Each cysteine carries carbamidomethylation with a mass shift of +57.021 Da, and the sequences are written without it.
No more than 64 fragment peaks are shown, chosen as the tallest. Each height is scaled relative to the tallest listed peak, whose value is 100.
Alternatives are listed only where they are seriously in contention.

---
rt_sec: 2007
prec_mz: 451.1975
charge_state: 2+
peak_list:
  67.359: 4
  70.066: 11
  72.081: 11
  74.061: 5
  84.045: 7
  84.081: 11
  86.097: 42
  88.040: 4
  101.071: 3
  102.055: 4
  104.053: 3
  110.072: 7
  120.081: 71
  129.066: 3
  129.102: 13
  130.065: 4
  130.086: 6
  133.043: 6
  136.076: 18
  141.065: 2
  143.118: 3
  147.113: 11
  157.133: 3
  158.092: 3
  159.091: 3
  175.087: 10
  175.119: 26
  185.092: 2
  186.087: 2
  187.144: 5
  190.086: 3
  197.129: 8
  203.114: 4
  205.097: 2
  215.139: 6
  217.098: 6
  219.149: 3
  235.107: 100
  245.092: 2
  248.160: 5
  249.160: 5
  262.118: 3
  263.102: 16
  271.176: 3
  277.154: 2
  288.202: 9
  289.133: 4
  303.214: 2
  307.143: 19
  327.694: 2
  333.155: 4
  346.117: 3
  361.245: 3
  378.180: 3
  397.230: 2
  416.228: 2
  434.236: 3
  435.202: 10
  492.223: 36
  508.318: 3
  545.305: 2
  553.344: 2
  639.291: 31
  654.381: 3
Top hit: DFFGGACK
Chance of being right: 0.99
Monoisotopic mass: 900.3800 Da
Error: +0.5 ppm
Share of listed intensity explained: 59%
Fragment matches: 235.107 is a_2 | 120.081 is immonium F | 492.223 is y_5 | 639.291 is y_6 | 307.143 is y_2 | 263.102 is b_2 | 129.102 is y_1-H2O | 84.081 is immonium K-NH3 | 147.113 is y_1 | 435.202 is y_4 | 133.043 is immonium C(cam) | 130.086 is y_1-NH3 | 88.040 is a_1 | 333.155 is FGGA internal | 289.133 is y_2-H2O | 346.117 is GGAC internal | 101.071 is GA-CO internal | 378.180 is y_3 | 262.118 is FGG internal | 129.066 is GA internal | 205.097 is FG internal | 245.092 is b_2-H2O | 186.087 is GGA internal

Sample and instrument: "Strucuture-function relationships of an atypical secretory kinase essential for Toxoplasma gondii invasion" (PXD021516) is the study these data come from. The specimen is from Toxoplasma gondii GT1. The protease used was trypsin. Note that the instrument was Q Exactive Plus.